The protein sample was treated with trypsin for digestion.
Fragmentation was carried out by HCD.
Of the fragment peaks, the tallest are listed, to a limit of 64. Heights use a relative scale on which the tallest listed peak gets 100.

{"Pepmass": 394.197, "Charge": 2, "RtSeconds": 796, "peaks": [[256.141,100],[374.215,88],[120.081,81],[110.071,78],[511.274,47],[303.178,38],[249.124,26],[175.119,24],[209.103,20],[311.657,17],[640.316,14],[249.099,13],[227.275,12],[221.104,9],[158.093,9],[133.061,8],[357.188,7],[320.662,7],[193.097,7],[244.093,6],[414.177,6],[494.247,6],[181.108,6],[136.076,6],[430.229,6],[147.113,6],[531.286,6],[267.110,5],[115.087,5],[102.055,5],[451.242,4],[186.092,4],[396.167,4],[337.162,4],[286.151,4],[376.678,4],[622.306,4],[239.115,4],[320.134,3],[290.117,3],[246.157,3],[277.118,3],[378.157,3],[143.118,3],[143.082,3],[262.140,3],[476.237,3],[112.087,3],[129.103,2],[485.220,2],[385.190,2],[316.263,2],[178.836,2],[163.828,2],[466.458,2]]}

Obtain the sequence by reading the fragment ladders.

Neutral precursor mass: 786.379 Da, from m/z 394.197 at charge 2+.

We read the y series from the C-terminus, starting from water plus a proton (19.018):
y1 175.119: +156.101 = R
y2 246.157: +71.038 = A
y3 303.178: +57.021 = G
y4 374.215: +71.037 = A
y5 511.274: +137.059 = H
y6 640.316: +129.042 = E
From: last y ion; to: whole peptide (MH+); difference: 147.07 = F

Starting from a proton (1.007), the b series reads from the N-terminus:
b2 277.118: +276.111 = tentatively E + F, order unknown
b3 414.177: +137.059 = H
b4 485.220: +71.043 = A
How far from the last b ion to MH+ minus water? 284.16 = tentatively Q + R, order unknown

With a calculated mass of 786.377 Da, FEHAGAR is the matched peptide.

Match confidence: confident
Marked peaks: 102.055 (immonium E); 110.071 (immonium H); 112.087 (immonium R-NH3); 120.081 (immonium F); 158.093 (y1-NH3); 175.119 (y1); 181.108 (internal HA-CO); 209.103 (internal HA); 239.115 (internal EH-CO); 246.157 (y2); 249.099 (internal EH-H2O); 249.124 (a2); 256.141 (y5 2+); 267.110 (internal EH); 277.118 (b2); 286.151 (y3-NH3); 303.178 (y3); 311.657 (y6-H2O 2+); 320.662 (y6 2+); 337.162 (internal HAGA); 357.188 (y4-NH3); 374.215 (y4); 385.190 (precursor-H2O 2+); 396.167 (b3-H2O); 414.177 (b3); 485.220 (b4); 494.247 (y5-NH3); 511.274 (y5); 622.306 (y6-H2O); 640.316 (y6)